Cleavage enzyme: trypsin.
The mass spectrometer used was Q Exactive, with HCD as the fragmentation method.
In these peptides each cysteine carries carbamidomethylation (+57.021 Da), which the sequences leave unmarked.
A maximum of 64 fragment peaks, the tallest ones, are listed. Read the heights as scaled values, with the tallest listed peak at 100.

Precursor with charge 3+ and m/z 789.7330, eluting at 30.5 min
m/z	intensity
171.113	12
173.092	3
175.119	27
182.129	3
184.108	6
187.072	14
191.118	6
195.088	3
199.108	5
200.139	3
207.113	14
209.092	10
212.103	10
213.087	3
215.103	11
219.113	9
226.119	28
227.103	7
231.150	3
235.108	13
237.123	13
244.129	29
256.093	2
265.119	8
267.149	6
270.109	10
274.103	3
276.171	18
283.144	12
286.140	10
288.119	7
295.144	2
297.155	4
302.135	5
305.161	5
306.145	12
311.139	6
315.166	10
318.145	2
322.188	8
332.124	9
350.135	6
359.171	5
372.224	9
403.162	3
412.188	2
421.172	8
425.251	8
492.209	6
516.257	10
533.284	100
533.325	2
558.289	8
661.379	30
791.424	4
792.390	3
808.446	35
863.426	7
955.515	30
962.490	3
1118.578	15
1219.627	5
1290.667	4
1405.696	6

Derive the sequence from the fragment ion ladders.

The neutral mass calculated from the precursor m/z 789.7330 and charge 3+ is 2366.177 Da.

The y ions, taken from the C-terminus, build up from water plus a proton (19.018):
y1 175.119: +156.101 = R
y2 322.188: +147.069 = F
y4 533.284: +211.096 = tentatively N + P, order unknown
y5 661.379: +128.095 = K
y6 808.446: +147.067 = F
y7 955.515: +147.069 = F
y8 1118.578: +163.063 = Y
y9 1219.627: +101.049 = T
y10 1290.667: +71.040 = A
y11 1405.696: +115.029 = D
Step from the last y ion to MH+: 961.49 = an unresolved gap

Reading from the N-terminal end, the b series starts at a proton (1.007):
b2 244.129: +243.122 = tentatively D + K, or R + S, order unknown
b3 372.224: +128.095 = K
b ion 558.289: +186.065 = tentatively W, or A + D, or E + G, order unknown
b ion 792.390: +234.101 = tentatively A + Y, or F + S, or H + P, order unknown
b ion 863.426: +71.036 = A
b ion 962.490: +99.064 = V

Together the steps give (243.122 Da)K(186.065 Da)(234.101 Da)AVDATYFFK(211.096 Da)FR, with each open stretch written as its mass.

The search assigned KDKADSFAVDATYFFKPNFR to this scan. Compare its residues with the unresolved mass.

243.122 Da is KD, whose residues add up to 243.122.
186.065 Da is AD, whose residues add up to 186.064.
234.101 Da is SF, whose residues add up to 234.100.
211.096 Da is PN, whose residues add up to 211.096.
Its calculated mass is 2366.170 Da, and the precursor gives 2366.177.

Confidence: firm
Labelled peaks: 533.284 = y4, 808.446 = y6, 955.515 = y7, 661.379 = y5, 244.129 = b2, 226.119 = b2-H2O, 175.119 = y1, 276.171 = internal FK, 1118.578 = y8, 187.072 = internal AD, 207.113 = internal SF-CO, 237.123 = internal TY-CO, 235.108 = internal SF, 283.144 = internal YF-CO, 306.145 = internal SFA, 171.113 = internal AV, 215.103 = internal VD, 286.140 = internal AVD, 516.257 = y4-NH3, 315.166 = internal DKA, 212.103 = internal PN, 270.109 = internal DAT-H2O, 332.124 = internal DSF-H2O, 372.224 = b3, 219.113 = internal FA, 558.289 = b5, 265.119 = internal TY, 425.251 = b4-H2O, 322.188 = y2, 421.172 = internal ADSF, 863.426 = b8, 288.119 = internal DAT, 227.103 = b2-NH3, 350.135 = internal DSF, 1405.696 = y11, 191.118 = internal FA-CO, 311.139 = internal YF, 267.149 = internal FF-CO, 184.108 = internal PN-CO, 305.161 = y2-NH3, 359.171 = internal PNF, 1219.627 = y9, 1290.667 = y10, 791.424 = y6-NH3, 792.390 = b7, 173.092 = internal AT, 274.103 = internal ADS, 962.490 = b9, 200.139 = internal KA, 412.188 = internal TYF, 256.093 = internal ADS-H2O, 295.144 = internal FF